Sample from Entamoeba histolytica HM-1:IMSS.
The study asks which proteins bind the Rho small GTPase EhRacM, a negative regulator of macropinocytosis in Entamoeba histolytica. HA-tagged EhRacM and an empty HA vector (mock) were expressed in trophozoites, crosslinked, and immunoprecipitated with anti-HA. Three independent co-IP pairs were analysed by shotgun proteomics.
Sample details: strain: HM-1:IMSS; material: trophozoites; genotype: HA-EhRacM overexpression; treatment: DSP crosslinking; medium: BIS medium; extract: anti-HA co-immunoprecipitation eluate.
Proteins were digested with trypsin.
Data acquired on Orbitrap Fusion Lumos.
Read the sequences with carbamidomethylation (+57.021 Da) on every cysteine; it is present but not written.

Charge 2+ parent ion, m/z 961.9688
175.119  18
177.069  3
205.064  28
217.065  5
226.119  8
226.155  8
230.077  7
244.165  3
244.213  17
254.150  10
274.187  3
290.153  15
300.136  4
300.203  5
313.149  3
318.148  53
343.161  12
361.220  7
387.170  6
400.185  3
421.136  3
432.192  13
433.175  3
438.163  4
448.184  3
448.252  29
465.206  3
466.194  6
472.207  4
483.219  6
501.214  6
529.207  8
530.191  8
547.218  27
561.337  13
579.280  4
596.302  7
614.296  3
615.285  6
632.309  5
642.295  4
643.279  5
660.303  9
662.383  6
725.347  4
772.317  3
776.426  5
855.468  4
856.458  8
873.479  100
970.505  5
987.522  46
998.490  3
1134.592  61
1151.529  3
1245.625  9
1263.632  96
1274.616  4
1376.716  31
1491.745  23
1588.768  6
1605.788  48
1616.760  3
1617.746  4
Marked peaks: 175.119 is y1, 274.187 is y2, 361.220 is y3, 448.252 is y4, 561.337 is y5, 662.383 is y6, 776.426 is y7, 873.479 is y8, 987.522 is y9, 1134.592 is y10, 1263.632 is y11, 1376.716 is y12, 1491.745 is y13, 1605.788 is y14, 205.064 is b2, 318.148 is b3, 432.192 is b4, 547.218 is b5, 660.303 is b6, 855.468 is y8-H2O, 856.458 is y8-NH3, 1245.625 is y11-H2O, 1588.768 is y14-NH3, 254.150 is b3-CH4SO, 300.136 is b3-H2O, 483.219 is b5-CH4SO, 529.207 is b5-H2O, 530.191 is b5-NH3, 596.302 is b6-CH4SO, 642.295 is b6-H2O, 643.279 is b6-NH3, 725.347 is b7-CH4SO, 772.317 is b7-NH3, 177.069 is a2, 290.153 is a3, 632.309 is a6, 230.077 is internal ND, 313.149 is internal PNT, 343.161 is internal IND, 400.185 is internal GIND, 472.207 is internal NDIE
Possible identities:
1. M[+15.9949]GINDIEFNPNTISSVR: confident
Formula: C81H131N23O29S
Calculated monoisotopic mass: 1921.9204 Da
Share of listed intensity explained: 87%
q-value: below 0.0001
Measured neutral mass: 1921.923 Da